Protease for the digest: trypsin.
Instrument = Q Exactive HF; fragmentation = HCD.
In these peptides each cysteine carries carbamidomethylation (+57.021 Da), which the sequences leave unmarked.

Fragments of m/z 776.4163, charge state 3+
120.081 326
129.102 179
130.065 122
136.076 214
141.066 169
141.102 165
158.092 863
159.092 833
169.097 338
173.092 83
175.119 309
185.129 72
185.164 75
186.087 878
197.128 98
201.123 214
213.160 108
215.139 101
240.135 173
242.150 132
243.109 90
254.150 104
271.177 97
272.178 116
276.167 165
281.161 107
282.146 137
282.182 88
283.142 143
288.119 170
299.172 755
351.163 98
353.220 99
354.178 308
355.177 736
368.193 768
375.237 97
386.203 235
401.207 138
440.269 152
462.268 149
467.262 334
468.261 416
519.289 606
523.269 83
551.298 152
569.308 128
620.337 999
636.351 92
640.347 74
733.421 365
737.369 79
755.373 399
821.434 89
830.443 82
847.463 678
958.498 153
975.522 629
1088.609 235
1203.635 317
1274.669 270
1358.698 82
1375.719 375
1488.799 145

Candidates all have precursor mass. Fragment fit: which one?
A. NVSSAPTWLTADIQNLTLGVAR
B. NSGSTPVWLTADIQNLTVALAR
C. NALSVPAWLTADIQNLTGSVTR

The answer is NALSVPAWLTADIQNLTGSVTR, option C. b and y ions matched in the spectrum: 1 for A, 1 for B and 17 for C.

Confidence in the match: 99%
Labelled peaks: 141.102 = internal PA-CO; 158.092 = a2+; 159.092 = immonium W; 169.097 = internal PA; 173.092 = internal TA; 175.119 = y1+; 185.129 = internal AL; 186.087 = b2+; 197.128 = internal VP; 201.123 = internal LS; 215.139 = internal LT; 242.150 = internal IQ; 243.109 = internal QN; 271.177 = a3+; 276.167 = y2+; 281.161 = b3-H2O+; 282.146 = b3-NH3+; 288.119 = internal TAD; 299.172 = b3+; 355.177 = internal PAW; 368.193 = b4-H2O+; 375.237 = y3+; 386.203 = b4+; 462.268 = y4+; 467.262 = b5-H2O+; 468.261 = internal PAWL; 519.289 = y5+; 569.308 = internal PAWLT; 620.337 = y6+; 640.347 = internal PAWLTA; 733.421 = y7+; 821.434 = b8-H2O+; 830.443 = y8-NH3+; 847.463 = y8+; 958.498 = y9-NH3+; 975.522 = y9+; 1088.609 = y10+; 1203.635 = y11+; 1274.669 = y12+; 1358.698 = y13-NH3+; 1375.719 = y13+; 1488.799 = y14+